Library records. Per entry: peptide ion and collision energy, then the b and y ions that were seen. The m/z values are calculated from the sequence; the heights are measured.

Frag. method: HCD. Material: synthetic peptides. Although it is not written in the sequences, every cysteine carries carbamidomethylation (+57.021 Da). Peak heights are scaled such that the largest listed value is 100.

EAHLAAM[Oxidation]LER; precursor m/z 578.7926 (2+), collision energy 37
```
175.119;36.9 = y1
338.146;100.0 = b3
417.246;7.7 = y3
451.230;10.8 = b4
478.753;15.4 = y8 2+
522.267;6.2 = b5
564.281;4.6 = y4
593.304;4.6 = b6
635.318;15.4 = y5
706.355;47.7 = y6
740.340;1.5 = b7
819.439;27.7 = y7
956.498;1.5 = y8
```

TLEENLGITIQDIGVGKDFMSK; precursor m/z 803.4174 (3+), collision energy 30
```
147.113;20.0 = y1
215.139;75.0 = b2
234.145;20.0 = y2
344.182;7.5 = b3
473.224;5.0 = b4
512.254;10.0 = y4
587.267;7.5 = b5
627.281;5.0 = y5
700.351;10.0 = b6
719.374;7.5 = y13 2+
769.898;30.0 = y14 2+
812.397;37.5 = y7
826.440;10.0 = y15 2+
854.951;90.0 = y16 2+
911.466;25.0 = y8
968.487;100.0 = y9
1033.035;10.0 = y19 2+
1081.571;32.5 = y10
1097.557;40.0 = y20 2+
1196.598;25.0 = y11
1324.657;30.0 = y12
1538.788;17.5 = y14
```

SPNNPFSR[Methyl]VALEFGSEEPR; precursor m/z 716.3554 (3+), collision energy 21
```
175.119;1.0 = y1
185.092;5.0 = b2
272.172;34.0 = y2
299.135;1.0 = b3
401.214;14.0 = y3
411.193;14.0 = y7 2+
413.178;23.0 = b4
457.728;4.0 = b8 2+
475.714;6.0 = y8 2+
507.262;21.0 = b9 2+
530.257;11.0 = y4
532.256;9.0 = y9 2+
542.780;51.0 = b10 2+
567.775;1.0 = y10 2+
599.322;55.0 = b11 2+
617.289;21.0 = y5
663.844;100.0 = b12 2+
674.310;81.0 = y6
702.367;5.0 = y12 2+
737.378;78.0 = b13 2+
745.884;3.0 = y13 2+
765.889;24.0 = b14 2+
809.405;10.0 = b15 2+
819.418;5.0 = y14 2+
821.379;54.0 = y7
867.944;68.0 = y15 2+
873.926;15.0 = b16 2+
924.966;15.0 = y16 2+
938.447;32.0 = b17 2+
950.421;32.0 = y8
981.987;11.0 = y17 2+
1063.505;26.0 = y9
1084.553;7.0 = b10
1197.637;4.0 = b11
1326.680;3.0 = b12
```

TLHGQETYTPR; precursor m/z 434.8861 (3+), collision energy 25
```
136.589;2.0 = y2 2+
175.119;8.0 = y1
187.113;5.0 = y3 2+
215.139;5.0 = b2
268.645;7.0 = y4 2+
269.143;3.0 = b5 2+
272.172;42.0 = y2
319.169;3.0 = y5 2+
333.664;10.0 = b6 2+
352.198;8.0 = b3
373.219;74.0 = y3
384.188;13.0 = b7 2+
409.219;3.0 = b4
536.283;100.0 = y4
537.278;41.0 = b5
544.760;7.0 = y9 2+
601.302;2.0 = y10 2+
637.330;29.0 = y5
666.321;27.0 = b6
766.373;4.0 = y6
767.368;17.0 = b7
930.432;2.0 = b8
```

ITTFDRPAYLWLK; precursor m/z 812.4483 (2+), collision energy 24
```
147.113;55.0 = y1
215.139;7.0 = b2
260.197;58.0 = y2
316.187;12.0 = b3
446.276;30.0 = y3
523.811;20.0 = y8 2+
533.272;11.0 = b9 2+
559.360;14.0 = y4
578.282;16.0 = b5
581.324;4.0 = y9 2+
589.814;13.0 = b10 2+
682.854;45.0 = b11 2+
705.382;23.0 = y11 2+
734.383;10.0 = b6
739.396;13.0 = b12 2+
755.906;18.0 = y12 2+
890.513;10.0 = y7
902.473;8.0 = b8
1046.615;22.0 = y8
1065.536;28.0 = b9
1178.620;100.0 = b10
1308.710;4.0 = y10
1364.700;91.0 = b11
1409.758;9.0 = y11
1477.784;69.0 = b12
```

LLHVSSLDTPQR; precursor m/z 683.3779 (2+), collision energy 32
```
175.119;5.0 = y1
227.175;2.0 = b2
364.234;62.0 = b3
400.230;7.0 = y3
463.303;12.0 = b4
501.278;36.0 = y4
550.335;3.0 = b5
570.294;57.0 = y10 2+
616.305;7.0 = y5
626.836;6.0 = y11 2+
729.389;5.0 = y6
816.421;17.0 = y7
865.478;4.0 = b8
903.453;100.0 = y8
966.525;1.0 = b9
1002.521;59.0 = y9
1139.580;10.0 = y10
```

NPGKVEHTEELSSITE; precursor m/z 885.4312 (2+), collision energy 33
```
148.060;19.0 = y1
212.103;19.0 = b2
249.108;100.0 = y2
269.124;6.0 = b3
362.192;6.0 = y3
397.219;10.0 = b4
432.222;5.0 = b8 2+
496.288;12.0 = b5
496.743;20.0 = b9 2+
561.265;90.0 = b10 2+
617.807;72.0 = b11 2+
625.330;12.0 = b6
661.323;26.0 = b12 2+
687.325;42.0 = y12 2+
704.839;26.0 = b13 2+
761.381;9.0 = b14 2+
762.389;12.0 = b7
811.905;5.0 = b15 2+
863.437;9.0 = b8
907.425;8.0 = y8
992.480;12.0 = b9
1008.473;7.0 = y9
1121.522;13.0 = b10
1234.606;19.0 = b11
1321.638;11.0 = b12
```

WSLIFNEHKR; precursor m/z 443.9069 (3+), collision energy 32
```
175.119;41.0 = y1
220.640;14.0 = y3 2+
274.119;9.0 = b2
285.161;2.0 = y4 2+
303.214;24.0 = y2
342.183;39.0 = y5 2+
387.203;1.0 = b3
415.717;94.0 = y6 2+
440.273;43.0 = y3
472.259;75.0 = y7 2+
528.801;20.0 = y8 2+
569.315;28.0 = y4
572.317;30.0 = y9 2+
683.358;62.0 = y5
830.427;100.0 = y6
943.511;28.0 = y7
```

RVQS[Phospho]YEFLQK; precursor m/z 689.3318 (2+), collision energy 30
```
147.113;100.0 = y1
256.177;19.0 = b2
275.171;68.0 = y2
384.235;17.0 = b3
388.255;45.0 = y3
535.324;48.0 = y4
827.430;23.0 = y6
843.340;91.0 = b6
990.408;92.0 = b7
1103.492;93.0 = b8
1231.551;41.0 = b9
```

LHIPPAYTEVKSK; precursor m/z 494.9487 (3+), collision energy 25
```
147.113;6.0 = y1
234.145;4.0 = y2
251.150;53.0 = b2
279.674;5.0 = b5 2+
295.679;1.0 = y5 2+
346.203;19.0 = y6 2+
362.240;6.0 = y3
364.234;42.0 = b3
396.724;4.0 = b7 2+
427.735;16.0 = y7 2+
447.248;6.0 = b8 2+
461.308;17.0 = y4
511.769;8.0 = b9 2+
560.306;100.0 = y10 2+
561.303;10.0 = b10 2+
590.351;23.0 = y5
616.848;32.0 = y11 2+
625.351;2.0 = b11 2+
629.377;34.0 = b6
691.398;37.0 = y6
792.440;15.0 = b7
854.462;10.0 = y7
925.499;4.0 = y8
1022.531;13.0 = b9
```